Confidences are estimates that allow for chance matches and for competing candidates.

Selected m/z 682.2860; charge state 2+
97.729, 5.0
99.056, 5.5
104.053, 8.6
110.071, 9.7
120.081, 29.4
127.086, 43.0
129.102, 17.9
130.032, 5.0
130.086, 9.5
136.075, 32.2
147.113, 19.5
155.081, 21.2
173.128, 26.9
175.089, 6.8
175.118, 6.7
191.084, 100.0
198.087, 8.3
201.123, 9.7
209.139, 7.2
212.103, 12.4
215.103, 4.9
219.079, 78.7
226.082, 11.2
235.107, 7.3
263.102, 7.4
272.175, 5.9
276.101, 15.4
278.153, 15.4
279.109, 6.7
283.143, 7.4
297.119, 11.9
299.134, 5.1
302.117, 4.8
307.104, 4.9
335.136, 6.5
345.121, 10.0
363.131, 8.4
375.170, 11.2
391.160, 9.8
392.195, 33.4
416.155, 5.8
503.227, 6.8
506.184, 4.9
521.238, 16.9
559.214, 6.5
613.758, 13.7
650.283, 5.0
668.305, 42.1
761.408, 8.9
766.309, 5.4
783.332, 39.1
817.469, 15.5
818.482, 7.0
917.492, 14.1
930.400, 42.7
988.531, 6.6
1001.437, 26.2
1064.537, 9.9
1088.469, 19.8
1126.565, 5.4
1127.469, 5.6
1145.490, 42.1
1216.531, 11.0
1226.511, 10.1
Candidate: M[+15.9949]AGSAFDFENMK
P(correct): 99%
Formula: C58H86N14O20S2 | Calculated mass: 1362.5584 Da | Error: -0.7 ppm | Explained intensity: 68% | Backbone bonds with an ion: 11 of 11 | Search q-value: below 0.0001 | Protein: Rab GDP dissociation inhibitor alpha (Gdi1, P50396) | Order not shown by the fragments: none
Labelled peaks: 104.053 imm. M | 120.081 imm. F | 129.102 y_1-H2O | 130.086 y_1-NH3 | 147.113 y_1 | 155.081 b_2-CH4SO | 191.084 a_2 | 212.103 b_3-CH4SO | 219.079 b_2 | 235.107 int(FD-CO) | 263.102 int(FD) | 276.101 b_3 | 278.153 y_2 | 299.134 b_4-CH4SO | 335.136 a_4 | 345.121 b_4-H2O | 363.131 b_4 | 375.170 y_3-NH3 | 391.160 int(FEN) | 392.195 y_3 | 416.155 b_5-H2O | 503.227 y_4-H2O | 506.184 int(DFEN) | 521.238 y_4 | 650.283 prec-CH4SO²⁺ | 668.305 y_5 | 766.309 y_6-NH3 | 783.332 y_6 | 930.400 y_7 | 1001.437 y_8 | 1088.469 y_9 | 1145.490 y_10 | 1216.531 y_11

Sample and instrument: The sample comes from Mus musculus. Sample details: material: whole brain; genotype: wild type (Grb2 fl/fl control). Proteins were subjected to digestion with trypsin. Fragmentation: HCD; instrument: Q Exactive Plus.